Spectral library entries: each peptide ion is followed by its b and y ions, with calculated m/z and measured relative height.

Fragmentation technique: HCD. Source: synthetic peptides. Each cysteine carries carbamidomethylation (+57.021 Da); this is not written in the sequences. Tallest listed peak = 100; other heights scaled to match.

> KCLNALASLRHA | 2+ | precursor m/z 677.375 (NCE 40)
227.11[100] = y2
289.13[42] = b2
383.21[18] = y3
402.22[24] = b3
496.30[18] = y4
583.33[41] = y5
587.30[5] = b5
654.37[86] = y6
700.38[3] = b6
767.45[71] = y7
838.49[60] = y8
952.53[81] = y9
971.53[3] = b9
1065.62[64] = y10
1225.65[49] = y11

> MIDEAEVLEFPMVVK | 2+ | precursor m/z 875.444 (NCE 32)
147.11[13] = y1
245.13[31] = b2
246.18[22] = y2
345.25[14] = y3
360.16[42] = b3
476.29[5] = y4
489.20[19] = b4
560.24[12] = b5
573.34[100] = y5
689.28[17] = b6
720.41[57] = y6
788.35[11] = b7
849.45[46] = y7
901.43[2] = b8
962.54[78] = y8
1030.48[3] = b9
1061.61[45] = y9
1190.65[36] = y10
1261.69[25] = y11
1390.73[8] = y12
1505.76[25] = y13
1618.84[1] = y14

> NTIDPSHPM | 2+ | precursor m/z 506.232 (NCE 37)
150.06[15] = y1
216.10[55] = b2
247.11[85] = y2
284.63[8] = y5^2+
329.18[5] = b3
384.17[27] = y3
471.20[9] = y4
568.25[100] = y5
683.28[36] = y6
796.37[13] = y7